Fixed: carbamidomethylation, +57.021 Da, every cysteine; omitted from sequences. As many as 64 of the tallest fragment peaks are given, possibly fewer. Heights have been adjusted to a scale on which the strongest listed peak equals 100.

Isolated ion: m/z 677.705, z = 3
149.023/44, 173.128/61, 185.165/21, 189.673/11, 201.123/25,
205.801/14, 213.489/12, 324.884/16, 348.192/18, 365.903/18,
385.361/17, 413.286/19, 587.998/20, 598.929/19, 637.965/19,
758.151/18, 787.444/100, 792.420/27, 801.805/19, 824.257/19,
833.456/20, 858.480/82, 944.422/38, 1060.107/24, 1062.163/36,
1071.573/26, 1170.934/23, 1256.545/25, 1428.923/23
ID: TVFLVNSANQVAQQVSAVR (prob. 0.60)
Precursor neutral mass: 2030.093 Da
Fragment assignments:
  787.44 y(7)
  858.48 y(8)
  201.12 b(2)
  348.19 b(3)
  833.46 y(16)-H2O^2+
  173.13 a(2)

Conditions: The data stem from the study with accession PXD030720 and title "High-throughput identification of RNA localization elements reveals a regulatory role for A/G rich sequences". Sample origin: Mus musculus. Peptides were generated by digestion with trypsin. Analysis was carried out on Q Exactive HF. Note that fragments of known charge are reported as if singly charged.